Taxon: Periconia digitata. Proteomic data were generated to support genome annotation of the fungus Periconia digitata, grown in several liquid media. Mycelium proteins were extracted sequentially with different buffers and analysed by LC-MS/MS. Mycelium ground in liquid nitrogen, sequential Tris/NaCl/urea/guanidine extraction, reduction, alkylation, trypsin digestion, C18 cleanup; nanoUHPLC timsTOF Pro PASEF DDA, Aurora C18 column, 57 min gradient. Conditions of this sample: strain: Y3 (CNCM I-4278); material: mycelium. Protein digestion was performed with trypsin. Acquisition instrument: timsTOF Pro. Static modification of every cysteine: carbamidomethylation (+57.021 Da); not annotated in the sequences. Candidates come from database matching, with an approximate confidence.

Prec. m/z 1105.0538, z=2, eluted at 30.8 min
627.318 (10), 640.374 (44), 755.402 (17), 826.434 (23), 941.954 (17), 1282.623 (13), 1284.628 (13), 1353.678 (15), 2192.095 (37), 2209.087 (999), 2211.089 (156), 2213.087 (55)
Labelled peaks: y6 640.374; y7 +D 755.402; y8 +A 826.434; y14 1282.623; y15 +A 1353.678; y20²⁺ 941.954; b5 627.318; p 2209.087
Proposed peptide: INVWNTGAAGGDGAVADPSAPIR
ID confidence: high, 90%
Mass error: +0.3 ppm
Protein match: Band 7 domain-containing protein (PDIGIT_LOCUS8329, A0A9W4UFZ6)
Location: 434-456
Precursor neutral mass: 2208.093 Da
Residues whose order the peaks leave open: I1-V3, W4-N5, T6-A8, G10-V15, P18-R23